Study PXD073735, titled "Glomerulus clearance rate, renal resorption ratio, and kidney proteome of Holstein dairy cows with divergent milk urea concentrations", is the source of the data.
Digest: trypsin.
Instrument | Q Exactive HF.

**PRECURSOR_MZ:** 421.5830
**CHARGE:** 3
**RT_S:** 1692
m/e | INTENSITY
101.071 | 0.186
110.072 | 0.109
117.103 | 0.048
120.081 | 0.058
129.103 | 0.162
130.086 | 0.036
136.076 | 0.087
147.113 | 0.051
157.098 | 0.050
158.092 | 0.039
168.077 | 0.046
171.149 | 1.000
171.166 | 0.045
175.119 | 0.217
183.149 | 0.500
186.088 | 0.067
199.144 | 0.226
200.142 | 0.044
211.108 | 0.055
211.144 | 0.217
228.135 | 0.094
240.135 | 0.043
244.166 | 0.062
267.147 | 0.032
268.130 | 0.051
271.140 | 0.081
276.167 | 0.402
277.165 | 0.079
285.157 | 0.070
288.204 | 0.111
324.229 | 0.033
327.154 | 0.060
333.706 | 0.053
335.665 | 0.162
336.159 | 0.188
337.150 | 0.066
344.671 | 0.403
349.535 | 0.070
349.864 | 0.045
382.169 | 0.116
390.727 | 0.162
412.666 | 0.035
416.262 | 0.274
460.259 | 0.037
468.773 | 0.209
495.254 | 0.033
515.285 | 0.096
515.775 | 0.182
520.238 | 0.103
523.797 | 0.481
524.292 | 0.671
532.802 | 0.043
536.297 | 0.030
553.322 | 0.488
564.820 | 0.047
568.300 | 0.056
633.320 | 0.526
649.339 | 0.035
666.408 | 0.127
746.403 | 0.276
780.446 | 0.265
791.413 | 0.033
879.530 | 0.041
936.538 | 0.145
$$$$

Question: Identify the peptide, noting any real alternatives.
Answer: VVQGVNLHQIR
Probability correct: 0.99
Runners-up: nothing close

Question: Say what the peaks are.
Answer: immonium Q at 101.071; immonium H at 110.072; internal-GV-28 at 129.103; internal-GV at 157.098; y1-17 at 158.092; a2 at 171.149; y1 at 175.119; internal-QG at 186.088; b2 at 199.144; internal-VQ-28 at 200.142; internal-VQ at 228.135; internal-GVN at 271.140; y4^2 at 277.165; internal-VQG at 285.157; y2 at 288.204; y5^2 at 333.706; y6^2 at 390.727; y3 at 416.262; y8-17^2 at 460.259; y8^2 at 468.773; y9-17^2 at 524.292; y9^2 at 532.802; y4-17 at 536.297; y4 at 553.322; y5 at 666.408; y6 at 780.446; y8 at 936.538